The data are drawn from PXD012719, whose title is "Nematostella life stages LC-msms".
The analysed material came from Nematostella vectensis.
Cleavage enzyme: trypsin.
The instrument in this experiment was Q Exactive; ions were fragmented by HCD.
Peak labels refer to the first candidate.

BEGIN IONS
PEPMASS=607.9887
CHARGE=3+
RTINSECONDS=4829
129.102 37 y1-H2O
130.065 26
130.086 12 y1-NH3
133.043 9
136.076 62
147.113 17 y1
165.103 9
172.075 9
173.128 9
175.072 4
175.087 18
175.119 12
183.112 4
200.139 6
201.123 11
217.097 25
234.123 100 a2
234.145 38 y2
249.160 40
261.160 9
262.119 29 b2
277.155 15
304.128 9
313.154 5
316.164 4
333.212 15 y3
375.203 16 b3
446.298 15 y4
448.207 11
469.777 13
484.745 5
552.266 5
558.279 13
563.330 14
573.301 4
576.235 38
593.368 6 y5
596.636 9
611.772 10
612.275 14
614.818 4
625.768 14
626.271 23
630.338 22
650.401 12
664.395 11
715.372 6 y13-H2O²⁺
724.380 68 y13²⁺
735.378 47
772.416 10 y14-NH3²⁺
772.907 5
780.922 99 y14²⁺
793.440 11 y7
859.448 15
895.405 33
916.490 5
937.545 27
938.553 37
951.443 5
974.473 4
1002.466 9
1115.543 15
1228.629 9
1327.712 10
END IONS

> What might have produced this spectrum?
NFLGREPSQEAFLVSK
Conf.: firm, 99%

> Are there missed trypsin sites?
1 left uncut: after R5.

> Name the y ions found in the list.
y1, y2, y3, y4, y5, y7, y13 and y14.

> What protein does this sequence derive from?
Peptidase M3A/M3B catalytic domain-containing protein (NEMVEDRAFT_v1g178888, A7RJZ8), residues 647 to 662.

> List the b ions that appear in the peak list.
b2 and b3.